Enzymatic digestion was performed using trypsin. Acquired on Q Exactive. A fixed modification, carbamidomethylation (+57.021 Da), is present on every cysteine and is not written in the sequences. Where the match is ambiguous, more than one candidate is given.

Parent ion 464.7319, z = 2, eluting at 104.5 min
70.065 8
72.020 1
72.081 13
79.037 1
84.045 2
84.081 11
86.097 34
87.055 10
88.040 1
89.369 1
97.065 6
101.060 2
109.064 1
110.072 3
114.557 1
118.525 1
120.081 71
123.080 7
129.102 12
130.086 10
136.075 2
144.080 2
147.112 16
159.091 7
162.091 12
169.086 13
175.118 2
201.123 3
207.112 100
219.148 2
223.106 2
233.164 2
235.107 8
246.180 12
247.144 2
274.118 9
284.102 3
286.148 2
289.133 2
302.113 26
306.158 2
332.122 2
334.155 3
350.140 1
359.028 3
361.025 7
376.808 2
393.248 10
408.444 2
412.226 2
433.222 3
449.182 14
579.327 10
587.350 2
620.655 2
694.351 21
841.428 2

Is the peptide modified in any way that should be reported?
No modification to report.

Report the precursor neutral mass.
The expression (m/z − 1.00728) × 2 evaluates to 927.449 Da.

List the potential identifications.
SFDWFVK
Match confidence: 0.99

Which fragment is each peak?
Imm-V (72.081), Imm-K-NH3 (84.081), Imm-D (88.040), Imm-F (120.081), y1-H2O (129.102), y1-NH3 (130.086), y1 (147.112), Imm-W (159.091), a2 (207.112), FV-CO internal (219.148), b2 (235.107), y2 (246.180), FV internal (247.144), DW-CO internal (274.118), DW internal (302.113), WF-CO internal (306.158), b3-H2O (332.122), WF internal (334.155), y3 (393.248), WFV internal (433.222), FDW internal (449.182), y4 (579.327), y5 (694.351), y6 (841.428)

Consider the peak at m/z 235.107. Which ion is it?
For m/z 235.107, the assignment is b2: the first 2 residues (SF), charge 1+.

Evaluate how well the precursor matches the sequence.
From the calculated m/z, 464.7318, an error of +0.2 ppm follows.

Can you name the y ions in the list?
y1, y2, y3, y4, y5 and y6.